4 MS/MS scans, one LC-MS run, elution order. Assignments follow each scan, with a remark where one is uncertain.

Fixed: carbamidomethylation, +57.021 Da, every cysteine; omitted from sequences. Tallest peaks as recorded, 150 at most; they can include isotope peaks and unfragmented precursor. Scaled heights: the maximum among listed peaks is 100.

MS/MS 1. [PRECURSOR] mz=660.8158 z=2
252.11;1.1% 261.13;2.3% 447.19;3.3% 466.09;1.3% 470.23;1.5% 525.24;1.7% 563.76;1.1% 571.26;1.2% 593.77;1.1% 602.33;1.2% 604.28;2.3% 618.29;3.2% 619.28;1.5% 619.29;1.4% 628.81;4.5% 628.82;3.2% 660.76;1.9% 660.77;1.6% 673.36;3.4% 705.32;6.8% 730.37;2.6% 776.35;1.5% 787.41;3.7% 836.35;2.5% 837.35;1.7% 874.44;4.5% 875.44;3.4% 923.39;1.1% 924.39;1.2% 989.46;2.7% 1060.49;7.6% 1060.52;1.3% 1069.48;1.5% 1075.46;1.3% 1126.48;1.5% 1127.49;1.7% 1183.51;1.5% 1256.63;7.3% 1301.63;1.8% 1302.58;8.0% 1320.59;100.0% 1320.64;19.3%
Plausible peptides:
  LM(ox)ADSGGADQIAR (confident)
Formula: C52H89N17O21S
Calculated mass: 1319.6140 Da
Cleavages seen: 9 of 12
Ions assigned: 1060.49 y11; 874.44 y9; 628.81 precursor-CH4SO++; 787.41 y8; 875.44 y9 iso1; 673.36 y6; 447.19 b4; 989.46 y10; 730.37 y7; 604.28 y12++; 261.13 b2; 470.23 b5-CH4SO; 1075.46 b11; 602.33 y5

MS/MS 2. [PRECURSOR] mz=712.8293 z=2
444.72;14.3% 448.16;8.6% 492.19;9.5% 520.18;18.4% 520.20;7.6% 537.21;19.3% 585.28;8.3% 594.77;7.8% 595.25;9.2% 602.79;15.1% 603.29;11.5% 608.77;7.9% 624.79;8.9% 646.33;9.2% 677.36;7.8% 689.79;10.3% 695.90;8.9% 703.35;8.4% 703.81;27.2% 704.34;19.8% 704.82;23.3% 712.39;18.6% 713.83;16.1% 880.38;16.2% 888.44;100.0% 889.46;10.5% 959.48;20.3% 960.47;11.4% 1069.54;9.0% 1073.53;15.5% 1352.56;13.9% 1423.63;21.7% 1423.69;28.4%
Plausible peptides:
  GYMNAPDSATIER (fairly confident)
Formula: C59H93N17O22S
Calculated mass: 1423.6402 Da
Cleavages seen: 4 of 12
Ions assigned: 888.44 y8; 703.81 precursor-H2O++; 959.48 y9; 537.21 b5; 520.18 b5-NH3; 1073.53 y10; 602.79 y11++; 444.72 y8++; 603.29 y11++ iso1; 448.16 b4-H2O; 585.28 internal PDSATI

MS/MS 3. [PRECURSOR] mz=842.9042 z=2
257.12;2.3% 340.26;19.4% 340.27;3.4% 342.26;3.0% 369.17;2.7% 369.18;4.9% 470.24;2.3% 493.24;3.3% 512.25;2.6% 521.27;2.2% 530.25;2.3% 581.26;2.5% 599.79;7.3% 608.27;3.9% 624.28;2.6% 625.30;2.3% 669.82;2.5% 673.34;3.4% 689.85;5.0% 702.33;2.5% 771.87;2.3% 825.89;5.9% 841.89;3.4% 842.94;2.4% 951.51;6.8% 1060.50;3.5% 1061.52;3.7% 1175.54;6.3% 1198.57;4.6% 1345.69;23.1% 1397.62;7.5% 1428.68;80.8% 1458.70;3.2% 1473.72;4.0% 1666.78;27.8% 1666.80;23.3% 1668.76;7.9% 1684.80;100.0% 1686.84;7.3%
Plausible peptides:
  QQPGVDPDAVM(ox)EGVAR (tentative)
Ions assigned: 1684.80 precursor; 1428.68 y14; 1175.54 y11; 369.18 internal PGVD; 608.27 b6-NH3; 1060.50 y10; 493.24 b5-NH3; 581.26 internal PGVDPD; 625.30 b6; 257.12 b2

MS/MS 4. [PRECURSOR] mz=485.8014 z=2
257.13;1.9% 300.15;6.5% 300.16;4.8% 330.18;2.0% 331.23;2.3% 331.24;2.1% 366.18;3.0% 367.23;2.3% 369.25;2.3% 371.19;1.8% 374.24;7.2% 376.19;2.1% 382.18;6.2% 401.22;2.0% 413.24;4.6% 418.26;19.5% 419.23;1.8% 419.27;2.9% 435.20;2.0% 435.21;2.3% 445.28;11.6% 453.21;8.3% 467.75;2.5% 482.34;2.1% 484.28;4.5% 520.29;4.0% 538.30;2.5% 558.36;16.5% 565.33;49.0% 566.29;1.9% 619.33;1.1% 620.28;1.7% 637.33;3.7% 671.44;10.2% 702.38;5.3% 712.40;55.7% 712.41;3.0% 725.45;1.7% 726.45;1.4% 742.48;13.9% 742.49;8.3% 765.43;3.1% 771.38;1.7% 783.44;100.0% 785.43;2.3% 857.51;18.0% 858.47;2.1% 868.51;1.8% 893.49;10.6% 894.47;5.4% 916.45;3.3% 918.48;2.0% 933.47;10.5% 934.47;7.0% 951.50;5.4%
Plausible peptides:
  LDALIAINK (confident)
Formula: C44H79N11O13
Calculated mass: 969.5859 Da
Cleavages seen: 6 of 8
Ions assigned: 857.51 y8; 558.36 y5; 742.48 y7; 445.28 y4; 671.44 y6; 374.24 y3; 300.16 b3; 413.24 b4; 725.45 y7-NH3; 726.45 y7-NH3 iso1
Probably mixed in: GQAFFSLAK, 2+, precursor 484.76. Ions: 331.24 y3; 418.26 y4; 565.33 y5; 712.40 y6; 783.44 y7

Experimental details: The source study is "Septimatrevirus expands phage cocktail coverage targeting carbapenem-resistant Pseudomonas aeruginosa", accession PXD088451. The digesting enzyme was trypsin. The spectra were recorded on timsTOF HT.